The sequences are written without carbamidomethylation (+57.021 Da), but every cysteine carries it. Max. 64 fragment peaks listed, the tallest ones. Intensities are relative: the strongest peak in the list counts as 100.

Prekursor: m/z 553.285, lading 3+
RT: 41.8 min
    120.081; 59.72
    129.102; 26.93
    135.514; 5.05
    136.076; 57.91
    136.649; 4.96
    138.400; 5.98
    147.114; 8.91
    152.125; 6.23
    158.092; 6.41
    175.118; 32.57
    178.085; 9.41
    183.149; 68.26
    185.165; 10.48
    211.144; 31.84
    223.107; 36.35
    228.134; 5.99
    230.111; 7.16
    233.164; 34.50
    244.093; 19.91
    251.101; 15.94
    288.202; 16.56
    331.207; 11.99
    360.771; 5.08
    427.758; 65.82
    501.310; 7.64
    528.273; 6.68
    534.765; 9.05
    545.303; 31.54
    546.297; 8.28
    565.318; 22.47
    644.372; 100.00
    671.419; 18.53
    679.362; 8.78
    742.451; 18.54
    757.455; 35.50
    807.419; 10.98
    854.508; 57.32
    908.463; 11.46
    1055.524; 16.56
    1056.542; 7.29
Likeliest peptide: FIDQVFTQNPHGVR, high, 99%
Modifications: none; Elemental formula: C75H112N22O21; Intensity explained: 24%; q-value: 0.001; Precursor neutral mass: 1656.833 Da; Order not fixed by the main ion series: F1-V5, P10-H11, G12-V13
Fragment matches: 175.118 [y1]; 331.207 [y3]; 565.318 [y5]; 679.362 [y6]; 807.419 [y7]; 908.463 [y8]; 1055.524 [y9]; 528.273 [y9^2]; 158.092 [y1-NH3]; 233.164 [a2]; 120.081 [Imm-F]
Probably mixed in: YSPIVQELR [z=2] - 251.101 [b2]; 288.202 [y2]; 545.303 [y4]; 644.372 [y5]; 757.455 [y6]; 854.508 [y7]

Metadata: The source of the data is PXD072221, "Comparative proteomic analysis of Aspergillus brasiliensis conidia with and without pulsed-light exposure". Taxonomy: Aspergillus brasiliensis CBS 101740. Experimental condition: strain: CBS 101740; material: conidia; treatment: untreated control; dose: 0 J/cm2. Enzyme: trypsin. Mass spectrometer used: Q Exactive HF.